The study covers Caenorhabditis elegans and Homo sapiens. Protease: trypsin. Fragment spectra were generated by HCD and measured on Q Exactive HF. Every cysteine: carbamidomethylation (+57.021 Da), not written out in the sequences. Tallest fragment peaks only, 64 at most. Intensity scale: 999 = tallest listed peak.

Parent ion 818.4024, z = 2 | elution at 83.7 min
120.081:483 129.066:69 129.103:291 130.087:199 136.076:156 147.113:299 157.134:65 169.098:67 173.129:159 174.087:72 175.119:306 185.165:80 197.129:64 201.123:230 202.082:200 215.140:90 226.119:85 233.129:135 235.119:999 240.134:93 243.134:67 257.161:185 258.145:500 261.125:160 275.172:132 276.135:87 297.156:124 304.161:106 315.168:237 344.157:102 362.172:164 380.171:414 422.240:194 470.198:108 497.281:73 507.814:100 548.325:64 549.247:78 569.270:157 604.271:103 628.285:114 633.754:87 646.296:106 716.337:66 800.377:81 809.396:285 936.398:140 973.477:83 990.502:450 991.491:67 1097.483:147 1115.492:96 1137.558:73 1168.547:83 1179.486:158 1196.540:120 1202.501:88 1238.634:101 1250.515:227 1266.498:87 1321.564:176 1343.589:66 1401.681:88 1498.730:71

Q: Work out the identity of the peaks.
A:
235.119 → b2
258.145 → y2-NH3
120.081 → immonium F
990.502 → y10
380.171 → b3-H2O
147.113 → y1
129.103 → y1-H2O
809.396 → precursor-H2O++
202.082 → internal GGS
130.087 → y1-NH3
422.240 → y3
257.161 → y2-H2O
362.172 → internal PYT
261.125 → internal PY
136.076 → immonium Y
1097.483 → b11-H2O
233.129 → internal PY-CO
275.172 → y2
1196.540 → b12-H2O
628.285 → b5-H2O
470.198 → internal PGGSGN
646.296 → b5
1115.492 → b11
1401.681 → y13
276.135 → internal FQ
973.477 → y10-NH3
800.377 → b7
549.247 → b11-H2O++
1498.730 → y14

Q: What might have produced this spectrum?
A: HPYTFPGGSGNVFQK, secure

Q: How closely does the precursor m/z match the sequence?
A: From the calculated m/z, 818.3993, an error of +3.7 ppm follows.

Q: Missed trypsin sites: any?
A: There are none.

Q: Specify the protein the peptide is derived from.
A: Polypeptide N-acetylgalactosaminyltransferase 4 (gly-4, Q8I136, Caenorhabditis elegans), residues 380 to 394.